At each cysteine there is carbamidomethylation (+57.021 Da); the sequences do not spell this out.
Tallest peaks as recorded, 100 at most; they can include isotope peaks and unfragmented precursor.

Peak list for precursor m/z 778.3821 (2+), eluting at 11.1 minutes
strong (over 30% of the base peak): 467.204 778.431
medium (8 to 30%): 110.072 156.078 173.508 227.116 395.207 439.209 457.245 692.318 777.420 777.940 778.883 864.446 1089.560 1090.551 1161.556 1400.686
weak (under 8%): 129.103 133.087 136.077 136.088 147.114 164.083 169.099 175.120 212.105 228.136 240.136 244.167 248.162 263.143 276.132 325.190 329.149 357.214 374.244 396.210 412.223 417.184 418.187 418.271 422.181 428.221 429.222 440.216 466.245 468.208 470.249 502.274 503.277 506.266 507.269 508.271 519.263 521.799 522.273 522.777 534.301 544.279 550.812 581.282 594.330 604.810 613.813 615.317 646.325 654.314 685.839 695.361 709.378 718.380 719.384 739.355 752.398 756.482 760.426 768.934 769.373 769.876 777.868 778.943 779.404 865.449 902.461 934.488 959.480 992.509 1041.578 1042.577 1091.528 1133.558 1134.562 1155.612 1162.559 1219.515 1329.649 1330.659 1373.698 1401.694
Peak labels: 110.072 [H immonium]; 156.078 [y1+]; 169.099 [internal AP]; 227.116 [y2+]; 240.136 [internal APA]; 395.207 [y4+]; 396.210 [y4+ isotope]; 439.209 [a5+]; 440.216 [a5+ isotope]; 466.245 [y5+]; 467.204 [b5+]; 468.208 [b5+ isotope]; 470.249 [internal PLGMA]; 581.282 [b13++]; 613.813 [y13++]; 654.314 [y7+]; 685.839 [y15++]; 692.318 [b8+]; 769.373 [precursor-H2O++]; 769.876 [precursor-NH3++]; 864.446 [y9+]; 865.449 [y9+ isotope]; 902.461 [b10+]; 959.480 [b11+]; 992.509 [y11+]; 1089.560 [y12+]; 1133.558 [a13+]; 1161.556 [b13+]; 1162.559 [b13+ isotope]; 1329.649 [b15+]; 1330.659 [b15+ isotope]; 1400.686 [b16+]; 1401.694 [b16+ isotope]
Ranked matches:
#1 ANSGHPGAPLGMAPAAH (confidence 99%)
Mods: none
Formula: C66H102N22O20S
Precursor error: +8.7 ppm
Matched intensity: 40%
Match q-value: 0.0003
Source protein: Transketolase 1 (TKL1, P23254)
Species: Saccharomyces cerevisiae
Precursor neutral mass: 1554.750 Da
Order taken from the database: A1-N2, S3-G4, G7-A8, P9-L10, P14-A15

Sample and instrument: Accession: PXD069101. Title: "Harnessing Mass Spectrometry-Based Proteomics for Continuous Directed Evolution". The origin of the sample is Saccharomyces cerevisiae. Sample details: method: nano C18 LC, Orbitrap Fusion DDA, label-free. Peptides were generated by digestion with trypsin. These are HCD spectra.